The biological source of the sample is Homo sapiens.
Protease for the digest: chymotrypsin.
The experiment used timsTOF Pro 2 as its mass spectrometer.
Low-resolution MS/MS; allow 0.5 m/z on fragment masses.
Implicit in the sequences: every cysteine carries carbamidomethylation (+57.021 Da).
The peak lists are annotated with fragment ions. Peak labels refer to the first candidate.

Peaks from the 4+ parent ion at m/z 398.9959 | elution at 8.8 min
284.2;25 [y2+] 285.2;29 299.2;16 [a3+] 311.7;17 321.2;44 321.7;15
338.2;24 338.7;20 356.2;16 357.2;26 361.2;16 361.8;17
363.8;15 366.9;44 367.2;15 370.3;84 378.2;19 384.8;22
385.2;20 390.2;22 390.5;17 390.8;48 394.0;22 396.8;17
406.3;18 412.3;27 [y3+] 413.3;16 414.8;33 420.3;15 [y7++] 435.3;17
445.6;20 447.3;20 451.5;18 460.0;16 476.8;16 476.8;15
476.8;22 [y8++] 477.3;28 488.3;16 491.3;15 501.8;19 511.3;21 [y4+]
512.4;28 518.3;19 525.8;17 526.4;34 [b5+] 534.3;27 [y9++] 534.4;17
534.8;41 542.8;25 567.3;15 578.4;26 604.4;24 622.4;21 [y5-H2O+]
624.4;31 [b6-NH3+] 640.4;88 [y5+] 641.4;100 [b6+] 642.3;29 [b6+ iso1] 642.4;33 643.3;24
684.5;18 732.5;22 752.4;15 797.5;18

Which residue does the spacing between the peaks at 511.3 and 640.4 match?
For a gap of 129.1, the match is glutamate (E), with residue mass 129.0.

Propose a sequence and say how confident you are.
IRGAKDIAKEVKKH (very strong, 99%)

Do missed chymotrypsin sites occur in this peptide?
The peptide contains none.

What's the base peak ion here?
That's b6+ at m/z 641.4, in other words the first 6 residues (IRGAKD), charge 1+.

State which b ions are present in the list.
b5 and b6.